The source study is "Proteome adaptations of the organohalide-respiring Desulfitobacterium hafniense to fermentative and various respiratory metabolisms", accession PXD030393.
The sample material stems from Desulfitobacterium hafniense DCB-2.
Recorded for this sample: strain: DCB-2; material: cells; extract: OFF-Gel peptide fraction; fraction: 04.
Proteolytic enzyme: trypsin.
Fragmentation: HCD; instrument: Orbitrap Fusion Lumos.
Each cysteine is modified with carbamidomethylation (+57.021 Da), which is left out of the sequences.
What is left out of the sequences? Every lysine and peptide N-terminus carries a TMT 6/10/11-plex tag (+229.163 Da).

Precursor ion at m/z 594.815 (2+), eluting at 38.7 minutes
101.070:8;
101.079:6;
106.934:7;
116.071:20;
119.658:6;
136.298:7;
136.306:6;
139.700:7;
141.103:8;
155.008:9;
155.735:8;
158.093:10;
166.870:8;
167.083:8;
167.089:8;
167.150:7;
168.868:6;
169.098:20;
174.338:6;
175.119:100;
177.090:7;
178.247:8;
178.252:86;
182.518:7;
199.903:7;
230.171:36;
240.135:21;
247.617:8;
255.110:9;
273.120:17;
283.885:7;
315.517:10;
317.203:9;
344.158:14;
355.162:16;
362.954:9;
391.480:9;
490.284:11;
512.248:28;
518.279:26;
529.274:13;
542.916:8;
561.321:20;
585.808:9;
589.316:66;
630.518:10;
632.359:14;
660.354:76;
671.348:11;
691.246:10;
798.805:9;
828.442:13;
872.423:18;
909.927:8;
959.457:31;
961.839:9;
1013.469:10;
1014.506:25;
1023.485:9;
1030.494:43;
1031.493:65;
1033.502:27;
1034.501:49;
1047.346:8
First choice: SGGSAAPAADR, 99%
Modifications: only the fixed ones
Theoretical neutral mass: 1187.6098 Da
Matched intensity: 47%
Bond coverage: 6 of 10
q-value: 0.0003
Species: Desulfitobacterium hafniense
Specificity: one end was not made by the enzyme
Annotated peaks: 175.119 y1 +R, 529.274 y5, 671.348 y7 +AA, 872.423 y10 +GGS, 317.203 b1 +S, 518.279 b4 +GGS, 589.316 b5 +A, 660.354 b6 +A, 828.442 b8 +PA, 1014.506 b10 +AD, 158.093 y1-NH3, 273.120 y2-NH3, 344.158 y3-NH3, 512.248 y5-NH3, 490.284 a4, 561.321 a5, 632.359 a6, 585.808 p-H2O++, 240.135 internal AAP, 355.162 internal PAAD, 230.171 intact tag